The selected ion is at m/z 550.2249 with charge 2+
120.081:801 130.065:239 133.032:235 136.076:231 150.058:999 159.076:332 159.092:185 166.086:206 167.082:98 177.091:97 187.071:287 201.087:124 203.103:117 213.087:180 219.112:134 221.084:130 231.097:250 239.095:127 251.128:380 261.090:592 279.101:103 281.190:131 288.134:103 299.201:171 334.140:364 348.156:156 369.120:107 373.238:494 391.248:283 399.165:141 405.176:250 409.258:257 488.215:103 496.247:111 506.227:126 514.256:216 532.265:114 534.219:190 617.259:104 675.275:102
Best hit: DAFAEWTEM
Conf.: high
Modifications: none
Calculated mass: 1098.4328 Da
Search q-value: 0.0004
Source protein: Protein wntless homolog (WLS, Q5T9L3)
Position in protein: 143-151
Organism: Homo sapiens
Order not fixed by the main ion series: D1-A2, W6-T7
Assigned peaks:
150.058 y1
120.081 imm. F
261.090 y2-18
334.140 b3
159.076 a2
187.071 b2
405.176 b4
231.097 int. TE
534.219 b5
159.092 imm. W
213.087 int. TE-18
348.156 int. FAE
219.112 int. AF
506.227 a5
201.087 int. AE
203.103 int. TE-28
288.134 int. WT
279.101 y2
488.215 int. AEWT

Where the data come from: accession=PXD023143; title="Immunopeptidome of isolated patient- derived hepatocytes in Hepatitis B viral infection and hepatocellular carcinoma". Organism: Homo sapiens. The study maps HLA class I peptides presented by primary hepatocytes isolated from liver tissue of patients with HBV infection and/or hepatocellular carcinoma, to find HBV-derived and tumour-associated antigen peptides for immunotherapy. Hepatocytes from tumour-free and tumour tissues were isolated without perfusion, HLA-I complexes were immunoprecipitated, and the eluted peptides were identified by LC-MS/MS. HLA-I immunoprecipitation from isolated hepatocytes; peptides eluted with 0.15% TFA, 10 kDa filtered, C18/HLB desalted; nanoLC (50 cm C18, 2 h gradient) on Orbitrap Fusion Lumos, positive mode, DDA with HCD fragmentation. Experimental condition: extract: HLA-I bound peptides (immunoprecipitation). Was there a digestion step? No, the peptides were measured without protease treatment. Instrument: Orbitrap Fusion Lumos (fragmentation by HCD).